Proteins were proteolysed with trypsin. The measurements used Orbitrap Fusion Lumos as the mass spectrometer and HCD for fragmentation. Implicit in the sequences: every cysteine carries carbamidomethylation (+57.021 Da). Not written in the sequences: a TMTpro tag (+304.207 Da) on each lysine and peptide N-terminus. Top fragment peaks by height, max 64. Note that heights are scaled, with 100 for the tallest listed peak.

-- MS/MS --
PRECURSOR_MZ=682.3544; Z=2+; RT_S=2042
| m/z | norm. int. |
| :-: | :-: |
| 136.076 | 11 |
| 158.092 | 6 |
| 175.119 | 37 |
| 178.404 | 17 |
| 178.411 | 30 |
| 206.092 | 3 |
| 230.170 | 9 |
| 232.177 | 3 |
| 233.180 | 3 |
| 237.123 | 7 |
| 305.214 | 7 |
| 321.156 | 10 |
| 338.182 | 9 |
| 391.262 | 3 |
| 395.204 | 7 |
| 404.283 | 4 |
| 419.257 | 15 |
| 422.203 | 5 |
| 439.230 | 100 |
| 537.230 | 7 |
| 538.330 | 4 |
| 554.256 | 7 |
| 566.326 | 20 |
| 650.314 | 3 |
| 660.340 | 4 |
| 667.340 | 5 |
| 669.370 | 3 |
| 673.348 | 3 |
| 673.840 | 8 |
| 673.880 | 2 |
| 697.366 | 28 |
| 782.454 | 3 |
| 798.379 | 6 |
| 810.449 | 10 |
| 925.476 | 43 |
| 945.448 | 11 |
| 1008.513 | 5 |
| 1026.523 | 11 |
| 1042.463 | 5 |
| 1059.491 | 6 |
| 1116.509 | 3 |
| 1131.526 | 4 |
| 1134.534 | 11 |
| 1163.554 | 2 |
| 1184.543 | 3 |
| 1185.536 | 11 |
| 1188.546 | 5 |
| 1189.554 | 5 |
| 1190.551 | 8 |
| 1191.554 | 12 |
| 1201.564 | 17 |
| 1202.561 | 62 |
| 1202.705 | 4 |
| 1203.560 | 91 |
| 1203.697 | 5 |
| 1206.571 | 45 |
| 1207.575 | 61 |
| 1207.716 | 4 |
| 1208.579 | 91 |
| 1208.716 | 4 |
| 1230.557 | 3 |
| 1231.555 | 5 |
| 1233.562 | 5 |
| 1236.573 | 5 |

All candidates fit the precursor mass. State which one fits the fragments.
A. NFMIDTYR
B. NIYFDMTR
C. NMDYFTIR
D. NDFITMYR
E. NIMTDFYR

Answer: A
In terms of matched b and y ions, the counts are 13 for A, 3 for B, 3 for C, 5 for D and 5 for E.

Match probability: 99%
Fragment assignments: 136.08 imm(Y); 158.09 y(1)-NH3; 175.12 y(1); 305.21 tag ion; 321.16 y(2)-NH3; 338.18 y(2); 391.26 a(1); 419.26 b(1); 422.20 y(3)-NH3; 439.23 y(3); 537.23 y(4)-NH3; 538.33 a(2); 554.26 y(4); 566.33 b(2); 650.31 y(5)-NH3; 667.34 y(5); 669.37 a(3); 673.35 precursor-H2O^2; 673.84 precursor-NH3^2; 697.37 b(3); 782.45 a(4); 798.38 y(6); 810.45 b(4); 925.48 b(5); 945.45 y(7); 1008.51 b(6)-H2O; 1026.52 b(6)